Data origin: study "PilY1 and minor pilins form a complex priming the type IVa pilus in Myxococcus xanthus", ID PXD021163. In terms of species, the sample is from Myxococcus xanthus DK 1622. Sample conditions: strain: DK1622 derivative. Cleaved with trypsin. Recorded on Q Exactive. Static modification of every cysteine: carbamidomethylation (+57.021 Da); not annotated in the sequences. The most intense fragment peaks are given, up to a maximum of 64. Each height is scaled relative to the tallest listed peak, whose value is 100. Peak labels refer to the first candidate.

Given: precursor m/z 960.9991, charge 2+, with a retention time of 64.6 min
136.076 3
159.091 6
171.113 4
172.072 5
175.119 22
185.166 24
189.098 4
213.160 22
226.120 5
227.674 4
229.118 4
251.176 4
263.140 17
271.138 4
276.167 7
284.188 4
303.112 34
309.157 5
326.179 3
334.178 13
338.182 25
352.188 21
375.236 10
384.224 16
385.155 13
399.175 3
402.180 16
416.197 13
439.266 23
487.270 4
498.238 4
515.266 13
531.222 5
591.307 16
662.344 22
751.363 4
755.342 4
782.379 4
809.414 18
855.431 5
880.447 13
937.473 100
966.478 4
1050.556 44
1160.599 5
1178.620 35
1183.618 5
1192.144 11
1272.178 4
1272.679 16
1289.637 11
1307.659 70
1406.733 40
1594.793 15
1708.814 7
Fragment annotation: 937.473 y9, 1307.659 y12, 1050.556 y10, 1406.733 y13, 1178.620 y11, 303.112 internal NGM, 185.166 a2, 175.119 y1, 213.160 b2, 662.344 y6, 809.414 y7, 384.224 b4, 402.180 internal VNGM, 591.307 y5, 1594.793 y15, 515.266 b5, 880.447 y8, 1289.637 y12-H2O, 375.236 y3, 276.167 y2, 1708.814 y16, 172.072 internal NG, 1160.599 y11-H2O, 487.270 a5, 171.113 internal LG, 229.118 internal VE, 271.138 internal VNG, 498.238 b5-NH3
Sequence: LVNGMVEQLGAFASEVTR
Reliability: 99%
Modified residues: none
Share of listed intensity explained: 72%
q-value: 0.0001
Organism: Myxococcus xanthus
Order not fixed by the main ion series: L1-V2, S14-E15